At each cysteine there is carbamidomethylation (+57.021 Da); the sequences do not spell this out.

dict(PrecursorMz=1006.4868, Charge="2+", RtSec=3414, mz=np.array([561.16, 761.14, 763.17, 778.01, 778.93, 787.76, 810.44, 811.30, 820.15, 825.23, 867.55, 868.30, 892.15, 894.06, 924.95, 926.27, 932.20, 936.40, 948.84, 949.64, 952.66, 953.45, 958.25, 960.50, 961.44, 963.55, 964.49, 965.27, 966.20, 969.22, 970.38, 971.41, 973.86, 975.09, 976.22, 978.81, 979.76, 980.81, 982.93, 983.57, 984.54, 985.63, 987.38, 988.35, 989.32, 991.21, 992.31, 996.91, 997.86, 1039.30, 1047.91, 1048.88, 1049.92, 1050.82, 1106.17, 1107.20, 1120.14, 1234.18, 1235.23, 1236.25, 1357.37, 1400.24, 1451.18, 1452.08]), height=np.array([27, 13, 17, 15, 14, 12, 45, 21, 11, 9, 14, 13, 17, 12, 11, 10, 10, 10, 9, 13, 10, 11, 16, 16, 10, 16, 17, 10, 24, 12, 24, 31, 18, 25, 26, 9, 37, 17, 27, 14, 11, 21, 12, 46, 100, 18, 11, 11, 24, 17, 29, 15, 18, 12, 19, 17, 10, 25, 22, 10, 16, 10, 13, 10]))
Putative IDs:
* NYDATNVKDVESDMGILK [99%]
Molecular formula: C85H138N22O32S; Explained intensity: 22%; Backbone bonds with an ion: 7 of 17; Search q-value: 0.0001
Fragment ions: {"y5": 561.16, "b7-NH3": 761.14, "y7": 763.17, "b7": 778.01, "y15(2+)": 810.44, "y8": 892.15, "y9": 991.21, "y9 isotope": 992.31, "y10": 1106.17, "b10": 1120.14, "y11": 1234.18, "y11 isotope": 1235.23, "b13": 1451.18, "b13 isotope": 1452.08}

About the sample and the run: Protease: trypsin. The fragments were produced by CID. Low-resolution MS/MS; allow 0.5 m/z on fragment masses.